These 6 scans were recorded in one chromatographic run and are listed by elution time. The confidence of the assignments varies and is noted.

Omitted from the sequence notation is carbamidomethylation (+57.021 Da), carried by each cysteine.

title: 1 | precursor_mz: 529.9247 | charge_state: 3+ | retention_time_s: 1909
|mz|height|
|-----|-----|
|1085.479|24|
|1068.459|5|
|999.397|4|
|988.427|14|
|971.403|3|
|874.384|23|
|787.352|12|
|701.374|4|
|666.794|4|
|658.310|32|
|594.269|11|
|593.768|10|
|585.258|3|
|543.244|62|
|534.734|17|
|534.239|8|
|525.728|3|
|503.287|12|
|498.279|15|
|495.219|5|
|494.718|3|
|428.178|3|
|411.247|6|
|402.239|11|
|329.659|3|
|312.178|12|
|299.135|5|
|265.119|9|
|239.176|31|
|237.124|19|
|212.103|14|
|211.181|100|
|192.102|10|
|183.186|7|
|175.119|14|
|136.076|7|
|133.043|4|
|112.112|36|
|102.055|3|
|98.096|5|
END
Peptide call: [+26.0157]-VIYTPNSECSVHR [highly likely]
Order not shown by the fragments: V1-I2
What each peak is:
y1 175.12
y2 312.18
y3 411.25
y4 498.28
y5 658.31
y5++ 329.66
y6 787.35
y7 874.38
y8 988.43
y8++ 494.72
y9 1085.48
y9++ 543.24
y10++ 593.77
b2 239.18
b3 402.24
b4 503.29
y8-NH3 971.40
y9-NH3 1068.46
y9-H2O++ 534.24
y9-NH3++ 534.73
y10-NH3++ 585.26
a1 98.10
a2 211.18
int(PN) 212.10
int(YT-CO) 237.12
int(YT) 265.12
int(PNS) 299.14
int(PNSE) 428.18
immonium E 102.06
immonium C(cam) 133.04
immonium Y 136.08
y10++ iso1 594.27

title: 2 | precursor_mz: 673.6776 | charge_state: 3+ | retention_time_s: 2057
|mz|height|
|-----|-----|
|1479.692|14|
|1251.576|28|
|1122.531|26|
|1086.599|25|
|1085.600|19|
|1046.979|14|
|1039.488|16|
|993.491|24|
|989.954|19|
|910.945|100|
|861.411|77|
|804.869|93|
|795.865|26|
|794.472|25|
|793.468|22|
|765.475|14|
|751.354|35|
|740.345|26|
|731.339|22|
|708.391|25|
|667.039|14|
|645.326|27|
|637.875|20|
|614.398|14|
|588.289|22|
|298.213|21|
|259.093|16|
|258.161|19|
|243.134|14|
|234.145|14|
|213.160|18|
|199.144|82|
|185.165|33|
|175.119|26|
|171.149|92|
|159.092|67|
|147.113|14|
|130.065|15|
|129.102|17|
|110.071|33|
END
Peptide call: VVVIEEVEENKYFHER [almost certain]
Order not shown by the fragments: E6-V7, N10-K11, F13-E15
What each peak is:
y1 175.12
y4 588.29
y5 751.35
y7 993.49
y8 1122.53
y9 1251.58
y11 1479.69
y11++ 740.35
y12++ 804.87
y13++ 861.41
y14++ 910.95
b2 199.14
b3 298.21
y11-H2O++ 731.34
y12-H2O++ 795.87
a2 171.15
int(VI-CO) 185.17
int(VI) 213.16
int(IE) 243.13
int(EE) 259.09
immonium H 110.07

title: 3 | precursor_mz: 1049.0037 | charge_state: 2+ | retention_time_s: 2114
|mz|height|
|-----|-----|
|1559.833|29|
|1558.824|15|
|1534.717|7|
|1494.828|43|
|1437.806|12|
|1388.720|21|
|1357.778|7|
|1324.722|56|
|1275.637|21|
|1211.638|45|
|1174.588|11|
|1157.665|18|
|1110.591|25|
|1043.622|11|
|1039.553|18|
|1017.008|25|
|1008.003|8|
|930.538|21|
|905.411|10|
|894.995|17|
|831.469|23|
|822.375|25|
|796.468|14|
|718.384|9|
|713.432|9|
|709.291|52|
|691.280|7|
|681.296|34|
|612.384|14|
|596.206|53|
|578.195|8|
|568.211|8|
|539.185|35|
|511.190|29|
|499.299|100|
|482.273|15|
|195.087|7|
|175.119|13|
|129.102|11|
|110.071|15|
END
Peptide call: GNDDHGILTANEM[+15.9949]TIPLNR [almost certain]
Order not shown by the fragments: G1-H5, A10-M13, P16-N18
What each peak is:
y1 175.12
y4 499.30
y5 612.38
y6 713.43
y10 1174.59
y11 1275.64
y12 1388.72
y14 1558.82
b5 539.19
b6 596.21
b7 709.29
b8 822.38
y4-NH3 482.27
y7-CH4SO 796.47
y9-CH4SO 1039.55
y10-CH4SO 1110.59
y11-CH4SO 1211.64
y12-CH4SO 1324.72
y13-CH4SO 1437.81
y14-CH4SO 1494.83
b6-H2O 578.20
b7-H2O 691.28
b9-H2O 905.41
b15-CH4SO 1534.72
a5 511.19
a6 568.21
a7 681.30
precursor-CH4SO++ 1017.01
int(HG) 195.09
immonium H 110.07

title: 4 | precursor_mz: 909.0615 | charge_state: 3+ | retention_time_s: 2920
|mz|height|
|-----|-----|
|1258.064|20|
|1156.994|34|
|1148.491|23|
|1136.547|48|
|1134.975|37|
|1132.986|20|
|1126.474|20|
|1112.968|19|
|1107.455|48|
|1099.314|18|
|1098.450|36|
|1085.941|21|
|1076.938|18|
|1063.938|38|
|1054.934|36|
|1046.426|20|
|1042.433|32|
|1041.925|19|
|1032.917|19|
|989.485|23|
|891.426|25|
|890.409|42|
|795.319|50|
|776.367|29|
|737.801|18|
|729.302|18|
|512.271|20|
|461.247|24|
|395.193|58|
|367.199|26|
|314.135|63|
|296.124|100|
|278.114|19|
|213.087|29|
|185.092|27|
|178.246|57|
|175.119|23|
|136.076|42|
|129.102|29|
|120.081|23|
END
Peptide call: DPTVVSPGSSYSSATDFVNWEATNR plus a calcium ion in place of two protons (+37.947 Da), site not determined [about even]
What each peak is:
y1 175.12
y4 461.25
y6 776.37
y7 890.41
y8 989.49
y9 1136.55
y19++ 1063.94
y20++ 1107.46
y21++ 1156.99
b2 213.09
b3 314.14
b5 512.27
y19-H2O++ 1054.93
y20-H2O++ 1098.45
b3-H2O 296.12
b4-H2O 395.19
a2 185.09
immonium F 120.08
immonium Y 136.08

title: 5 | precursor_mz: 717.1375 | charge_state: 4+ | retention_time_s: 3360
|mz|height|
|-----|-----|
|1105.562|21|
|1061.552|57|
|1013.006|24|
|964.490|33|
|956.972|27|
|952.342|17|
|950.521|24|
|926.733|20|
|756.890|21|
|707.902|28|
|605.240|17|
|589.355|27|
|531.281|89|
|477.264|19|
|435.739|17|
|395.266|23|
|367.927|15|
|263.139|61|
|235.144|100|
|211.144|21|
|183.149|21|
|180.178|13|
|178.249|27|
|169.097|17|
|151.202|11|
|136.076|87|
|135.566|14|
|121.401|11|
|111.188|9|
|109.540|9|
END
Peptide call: YVAPLLALLGDGHTHVFPPYN[+0.9840]DILTK [about even]
What each peak is:
y5 589.36
y8 964.49
y9 1061.55
y9++ 531.28
y18++ 1013.01
b2 263.14
a2 235.14
int(AP) 169.10
int(PL-CO) 183.15
int(PL) 211.14
int(APLL) 395.27
immonium Y 136.08

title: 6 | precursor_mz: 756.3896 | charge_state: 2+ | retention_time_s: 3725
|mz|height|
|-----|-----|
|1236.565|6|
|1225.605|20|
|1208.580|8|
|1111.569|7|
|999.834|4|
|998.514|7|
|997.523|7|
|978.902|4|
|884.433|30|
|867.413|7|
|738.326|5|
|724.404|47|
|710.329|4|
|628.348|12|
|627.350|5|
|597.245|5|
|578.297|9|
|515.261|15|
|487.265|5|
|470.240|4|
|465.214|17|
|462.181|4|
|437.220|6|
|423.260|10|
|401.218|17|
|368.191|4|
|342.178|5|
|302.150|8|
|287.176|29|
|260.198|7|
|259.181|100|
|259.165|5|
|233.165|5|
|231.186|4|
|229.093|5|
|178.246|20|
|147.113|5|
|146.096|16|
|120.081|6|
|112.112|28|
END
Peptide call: [+26.0157]-FLNNICPGFYIK [highly likely]
Order not shown by the fragments: F1-L2, G8-F9
What each peak is:
y1 147.11
y2 260.20
y3 423.26
y5 627.35
y6 724.40
y7 884.43
y8 997.52
y9 1111.57
y10 1225.61
b2 287.18
b3 401.22
b4 515.26
b5 628.35
y10-NH3 1208.58
b7-H2O 867.41
a1 146.10
a2 259.18
a4 487.27
int(NN) 229.09
int(PGF) 302.15
int(LNN) 342.18
int(CPGF) 462.18
int(PGFY) 465.21
int(PGFYI) 578.30
immonium F 120.08

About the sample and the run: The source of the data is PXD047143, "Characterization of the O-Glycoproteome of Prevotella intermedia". Origin (species): Prevotella intermedia ATCC 25611 = DSM 20706. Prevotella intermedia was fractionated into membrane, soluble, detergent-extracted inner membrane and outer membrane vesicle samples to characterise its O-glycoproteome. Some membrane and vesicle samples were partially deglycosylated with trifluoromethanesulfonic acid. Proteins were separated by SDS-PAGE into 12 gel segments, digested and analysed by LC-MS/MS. Recorded for this sample: strain: ATCC 25611. The protein sample was treated with trypsin for digestion. Note that the instrument was Orbitrap Fusion Lumos.